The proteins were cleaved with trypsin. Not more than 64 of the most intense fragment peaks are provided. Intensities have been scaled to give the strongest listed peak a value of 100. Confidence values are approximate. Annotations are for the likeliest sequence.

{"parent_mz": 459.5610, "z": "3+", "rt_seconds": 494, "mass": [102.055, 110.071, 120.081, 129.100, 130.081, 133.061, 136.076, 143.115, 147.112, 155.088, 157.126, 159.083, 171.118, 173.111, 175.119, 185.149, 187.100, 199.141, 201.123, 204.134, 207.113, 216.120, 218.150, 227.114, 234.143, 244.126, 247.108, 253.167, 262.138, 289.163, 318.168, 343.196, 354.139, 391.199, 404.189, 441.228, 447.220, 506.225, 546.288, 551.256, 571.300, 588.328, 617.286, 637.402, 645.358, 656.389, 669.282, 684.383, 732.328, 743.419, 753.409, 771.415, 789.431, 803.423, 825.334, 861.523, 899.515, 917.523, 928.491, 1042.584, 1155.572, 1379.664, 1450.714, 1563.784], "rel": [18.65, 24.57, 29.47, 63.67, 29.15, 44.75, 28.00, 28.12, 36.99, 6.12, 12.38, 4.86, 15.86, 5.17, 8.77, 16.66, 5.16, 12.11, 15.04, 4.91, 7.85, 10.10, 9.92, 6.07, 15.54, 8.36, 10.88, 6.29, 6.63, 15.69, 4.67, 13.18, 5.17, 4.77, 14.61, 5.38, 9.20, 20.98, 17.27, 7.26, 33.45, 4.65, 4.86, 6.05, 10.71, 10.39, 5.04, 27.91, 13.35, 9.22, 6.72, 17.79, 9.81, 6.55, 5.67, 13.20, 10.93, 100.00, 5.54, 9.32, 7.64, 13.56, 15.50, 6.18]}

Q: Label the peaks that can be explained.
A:
102.055: imm(E)
120.081: imm(F)
147.112: y1
187.100: b3-H2O(2+)
201.123: y2-NH3
218.150: y2
391.199: b3
447.220: y4
506.225: b4
546.288: y5
551.256: y10(2+)
645.358: y6
732.328: b6

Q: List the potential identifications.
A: KFDDPEVVNDAK 99%

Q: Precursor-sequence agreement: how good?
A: The theoretical m/z is 459.5613, which gives an error of -0.6 ppm.